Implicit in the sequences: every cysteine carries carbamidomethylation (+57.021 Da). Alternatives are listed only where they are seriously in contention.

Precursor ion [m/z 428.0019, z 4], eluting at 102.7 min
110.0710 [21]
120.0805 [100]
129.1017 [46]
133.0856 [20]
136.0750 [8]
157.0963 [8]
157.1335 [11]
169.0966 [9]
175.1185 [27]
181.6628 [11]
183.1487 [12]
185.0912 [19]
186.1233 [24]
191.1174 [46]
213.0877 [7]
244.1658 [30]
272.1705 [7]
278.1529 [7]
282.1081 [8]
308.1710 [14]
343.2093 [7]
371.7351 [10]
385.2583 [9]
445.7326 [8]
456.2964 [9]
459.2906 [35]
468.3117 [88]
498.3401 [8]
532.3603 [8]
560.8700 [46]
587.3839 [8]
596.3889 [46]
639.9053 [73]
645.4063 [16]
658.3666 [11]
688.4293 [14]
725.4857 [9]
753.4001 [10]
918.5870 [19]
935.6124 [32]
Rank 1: AFDPSAGKPLAIIRPR
P(correct): 99%
Modifications: none
Elemental formula: C78H129N23O20
Monoisotopic mass: 1707.9784 Da
Precursor error: +0.0 ppm
Explained intensity: 67%
Cleavages seen: 9 of 15
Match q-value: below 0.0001
Protein match: Probable oxidoreductase (Rv1257c, Q11061)
Residues: 33-48
Taxon: Mycobacterium tuberculosis
Neutral mass: 1707.978 Da
Marked peaks:
120.0805  F immonium
468.3117  y8++
639.9053  y12++
560.8700  y10++
191.1174  a2
596.3889  y11++
459.2906  y13+++
935.6124  y8
175.1185  y1
186.1233  int. GK
185.0912  int. PS
918.5870  y8-NH3
688.4293  y13++
725.4857  y6
157.0963  int. PS-CO
532.3603  y9++
272.1705  y2
213.0877  int. DP

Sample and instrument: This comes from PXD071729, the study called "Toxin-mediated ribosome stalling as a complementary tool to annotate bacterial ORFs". Sample source (organism): Mycobacterium tuberculosis H37Rv. The peptides come from proteins digested with trypsin. Recorded on Orbitrap Eclipse.